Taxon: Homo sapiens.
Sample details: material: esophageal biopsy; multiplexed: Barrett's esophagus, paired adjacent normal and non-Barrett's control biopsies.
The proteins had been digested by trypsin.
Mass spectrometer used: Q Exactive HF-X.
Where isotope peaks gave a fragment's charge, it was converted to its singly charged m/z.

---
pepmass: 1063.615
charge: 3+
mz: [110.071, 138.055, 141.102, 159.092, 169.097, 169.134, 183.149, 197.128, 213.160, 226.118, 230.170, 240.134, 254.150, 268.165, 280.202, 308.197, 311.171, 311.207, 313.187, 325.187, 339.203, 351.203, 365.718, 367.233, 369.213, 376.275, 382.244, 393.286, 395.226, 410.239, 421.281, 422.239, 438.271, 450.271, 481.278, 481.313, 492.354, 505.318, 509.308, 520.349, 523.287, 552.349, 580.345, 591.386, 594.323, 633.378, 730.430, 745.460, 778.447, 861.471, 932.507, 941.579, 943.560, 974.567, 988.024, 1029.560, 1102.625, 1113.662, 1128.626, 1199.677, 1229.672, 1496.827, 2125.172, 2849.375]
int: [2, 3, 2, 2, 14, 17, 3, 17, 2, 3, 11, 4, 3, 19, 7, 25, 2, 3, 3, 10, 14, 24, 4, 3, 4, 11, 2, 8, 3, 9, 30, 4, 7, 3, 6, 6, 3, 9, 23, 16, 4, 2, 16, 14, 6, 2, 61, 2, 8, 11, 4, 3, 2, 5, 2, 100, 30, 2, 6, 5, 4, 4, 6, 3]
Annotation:
a2+: 141.102
b2+: 169.097
internal-PV-CO: 169.134
internal-PV: 197.128
internal-IV: 213.160
internal-QP: 226.118
whole tag: 230.170
b3+: 240.134
internal-PAV: 268.165
internal-PPI: 308.197
a4+: 311.207
internal-PVQ: 325.187
b4+: 339.203
y4++: 365.718
internal-VAPV: 367.233
internal-VAPT: 369.213
y1+: 376.275
a5+: 382.244
internal-PTPV: 395.226
b5+: 410.239
internal-PPII: 421.281
internal-PVQP: 422.239
internal-PAVAV: 438.271
a6+: 481.313
y2+: 505.318
b6+: 509.308
internal-PPIIV: 520.349
internal-PTPVQ: 523.287
a7+: 552.349
b7+: 580.345
internal-PPIIVA: 591.386
y3+: 633.378
y4+: 730.430
b9+: 778.447
y5+: 861.471
y6+: 932.507
b11+: 974.567
y7+: 1029.560
b12+: 1102.625
y8+: 1128.626
b13+: 1199.677
y9+: 1229.672
y12+: 1496.827
Top candidate: APAVAVAPTPVQPPIIVAPVATVPAMPQEK[TMT6plex] [0.99]
PTMs: a TMT 6/10/11-plex tag on K30; Calculated monoisotopic mass: 3187.8246 Da; Share of listed intensity explained: 85%; Protein: Ribosome-binding protein 1 (RRBP1, Q9P2E9); Protein positions: 102-131; Residues the ladder does not order: A1-P2, P8-T9, P10-V11, P14-A18, P19-A21